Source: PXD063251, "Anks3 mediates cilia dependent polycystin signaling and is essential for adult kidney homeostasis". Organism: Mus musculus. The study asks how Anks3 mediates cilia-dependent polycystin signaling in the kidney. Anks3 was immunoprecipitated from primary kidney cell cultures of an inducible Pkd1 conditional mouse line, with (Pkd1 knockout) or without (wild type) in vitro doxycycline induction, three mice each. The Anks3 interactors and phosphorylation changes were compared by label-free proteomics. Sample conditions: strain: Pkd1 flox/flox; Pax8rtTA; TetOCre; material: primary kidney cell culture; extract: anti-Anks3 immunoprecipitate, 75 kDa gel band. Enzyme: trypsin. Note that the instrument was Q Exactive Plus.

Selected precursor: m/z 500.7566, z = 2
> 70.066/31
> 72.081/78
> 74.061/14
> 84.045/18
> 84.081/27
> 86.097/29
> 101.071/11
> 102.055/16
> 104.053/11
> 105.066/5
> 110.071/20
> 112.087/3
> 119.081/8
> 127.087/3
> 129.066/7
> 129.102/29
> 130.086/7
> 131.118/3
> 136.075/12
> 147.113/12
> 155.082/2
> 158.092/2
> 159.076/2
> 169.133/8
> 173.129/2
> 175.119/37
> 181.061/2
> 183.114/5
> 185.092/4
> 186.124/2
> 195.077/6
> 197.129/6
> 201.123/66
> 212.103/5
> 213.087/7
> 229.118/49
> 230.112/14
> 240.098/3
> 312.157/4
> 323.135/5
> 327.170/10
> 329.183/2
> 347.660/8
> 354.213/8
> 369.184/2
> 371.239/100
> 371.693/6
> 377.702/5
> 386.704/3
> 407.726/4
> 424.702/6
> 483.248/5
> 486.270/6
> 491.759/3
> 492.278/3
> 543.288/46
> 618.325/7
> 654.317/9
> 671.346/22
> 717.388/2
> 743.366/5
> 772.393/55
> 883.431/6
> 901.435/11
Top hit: VETQGDPVR (0.99)
Mods: none | Formula: C41H69N13O16 | Calculated mass: 999.4985 Da | Backbone bonds with an ion: 7 of 8 | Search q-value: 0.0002 | Protein's organism: Mus musculus | Precursor neutral mass: 999.499 Da | Residues the ladder does not order: P7-V8
Marked peaks:
- imm P, 70.066
- imm V, 72.081
- imm T, 74.061
- imm E-H2O, 84.045
- imm Q, 101.071
- imm E, 102.055
- imm R-NH3, 112.087
- y(1)-NH3, 158.092
- internal-PV-CO, 169.133
- y(1), 175.119
- internal-DP-CO, 185.092
- internal-PV, 197.129
- a(2), 201.123
- internal-TQ-H2O, 212.103
- internal-DP, 213.087
- b(2), 229.118
- internal-TQ, 230.112
- b(3)-H2O, 312.157
- y(6)-H2O^2+, 327.170
- y(3)-NH3, 354.213
- y(3), 371.239
- y(7)^2+, 386.704
- y(4), 486.270
- y(5), 543.288
- y(6)-NH3, 654.317
- y(6), 671.346
- y(7), 772.393
- y(8)-H2O, 883.431
- y(8), 901.435